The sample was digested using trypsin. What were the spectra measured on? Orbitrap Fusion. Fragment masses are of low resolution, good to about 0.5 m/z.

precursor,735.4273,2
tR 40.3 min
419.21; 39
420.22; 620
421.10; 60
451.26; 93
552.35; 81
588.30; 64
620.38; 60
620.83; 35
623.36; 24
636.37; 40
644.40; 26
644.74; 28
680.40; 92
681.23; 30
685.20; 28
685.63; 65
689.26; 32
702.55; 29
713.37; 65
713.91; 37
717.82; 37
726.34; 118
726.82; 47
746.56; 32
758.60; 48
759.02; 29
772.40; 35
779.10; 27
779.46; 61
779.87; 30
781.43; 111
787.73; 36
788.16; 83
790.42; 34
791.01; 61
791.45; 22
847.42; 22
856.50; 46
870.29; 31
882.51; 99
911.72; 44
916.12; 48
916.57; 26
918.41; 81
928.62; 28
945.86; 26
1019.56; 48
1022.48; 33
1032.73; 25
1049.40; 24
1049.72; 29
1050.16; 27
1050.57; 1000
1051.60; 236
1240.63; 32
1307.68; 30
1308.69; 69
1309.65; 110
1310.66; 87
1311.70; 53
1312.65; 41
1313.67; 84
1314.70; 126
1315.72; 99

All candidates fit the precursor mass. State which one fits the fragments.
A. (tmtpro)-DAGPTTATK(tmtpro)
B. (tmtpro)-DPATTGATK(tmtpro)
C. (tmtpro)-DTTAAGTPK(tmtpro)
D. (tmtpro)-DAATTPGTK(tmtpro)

Candidate B.

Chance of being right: 99%
Matched peaks: 451.26: y1 | 552.35: y2 | 623.36: y3 | 680.40: y4 | 781.43: y5 | 882.51: y6 | 1050.57: y8 | 420.22: b1 | 588.30: b3 | 689.26: b4 | 790.42: b5 | 847.42: b6 | 918.41: b7 | 1019.56: b8 | 772.40: b5-H2O | 726.34: prec-H2O²⁺ | 421.10: b1 M+1 | 681.23: y4 M+1 | 1051.60: y8 M+1